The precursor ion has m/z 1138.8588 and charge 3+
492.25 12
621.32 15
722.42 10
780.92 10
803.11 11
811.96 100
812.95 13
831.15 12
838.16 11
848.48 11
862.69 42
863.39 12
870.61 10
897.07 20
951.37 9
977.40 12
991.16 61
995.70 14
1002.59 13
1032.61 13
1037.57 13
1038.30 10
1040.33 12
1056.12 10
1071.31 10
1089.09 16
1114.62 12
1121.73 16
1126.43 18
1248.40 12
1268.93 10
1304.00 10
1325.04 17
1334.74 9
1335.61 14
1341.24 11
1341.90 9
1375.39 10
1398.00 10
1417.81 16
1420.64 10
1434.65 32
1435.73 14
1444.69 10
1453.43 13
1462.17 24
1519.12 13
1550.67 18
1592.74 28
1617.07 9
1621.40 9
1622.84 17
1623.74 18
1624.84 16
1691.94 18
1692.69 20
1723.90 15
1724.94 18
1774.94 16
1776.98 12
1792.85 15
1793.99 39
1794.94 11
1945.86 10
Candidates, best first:
1) ADDSGFQSNNLWVGSLTPET(+27.99)TESDLTELFGR | 20%
2) ADDSGFQSNNLWVGSLTPETT(+27.99)ESDLTELFGR | 20%
Precursor neutral mass: 3413.555 Da
Interpreted peaks, assuming the first:
492.25: y4+
621.32: y5+
722.42: y6+
780.92: b15-H2O++
811.96: y14++
862.69: y15++
897.07: b17++
991.16: y18++
1037.57: y9+
1335.61: b12+
1398.00: b26++
1434.65: b13+
1435.73: b13+ isotope
1453.43: b27-H2O++
1462.17: b27++
1622.84: y14+
1623.74: y14+ isotope
1691.94: b16+
1723.90: y15+
1724.94: y15+ isotope
1792.85: b17+

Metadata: Biological source: Arabidopsis thaliana. Protein cleavage by trypsin. Data acquired on LTQ Orbitrap Velos. Expect fragment mass errors of up to 0.5 m/z.